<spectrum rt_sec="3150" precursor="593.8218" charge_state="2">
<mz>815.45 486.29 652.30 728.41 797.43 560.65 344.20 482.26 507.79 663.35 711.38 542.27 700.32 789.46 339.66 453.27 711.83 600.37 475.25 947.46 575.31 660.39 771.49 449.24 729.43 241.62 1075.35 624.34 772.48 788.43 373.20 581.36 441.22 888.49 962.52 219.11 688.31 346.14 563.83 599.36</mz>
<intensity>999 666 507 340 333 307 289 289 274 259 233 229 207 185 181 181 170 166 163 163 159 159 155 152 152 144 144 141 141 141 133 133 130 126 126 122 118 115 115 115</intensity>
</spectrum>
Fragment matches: 344.20 a3 | 441.22 b4-H2O | 453.27 int(EIPL) | 486.29 y4 | 581.36 y5-H2O | 711.38 y6-NH3 | 728.41 y6 | 797.43 y7-H2O | 815.45 y7 | 962.52 y8
Leading candidate: [Gln->pyro-Glu]-QLFSEIPLEK [0.90]
PTMs: cyclisation to pyroglutamate on the N-terminus; Elemental formula: C56H87N11O17; Error: +0.8 ppm; Intensity explained: 39%; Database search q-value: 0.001; Protein: Methylmalonyl-CoA mutase MeaA-like protein (CCNA_03177, A0A0H3CCK3); Location: 81-90; Observed mass: 1185.629 Da

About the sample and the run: Origin (species): Caulobacter vibrioides NA1000. Recorded for this sample: strain: NA1000; medium: PYE. Cleavage enzyme: trypsin. Spectra were acquired on timsTOF Pro.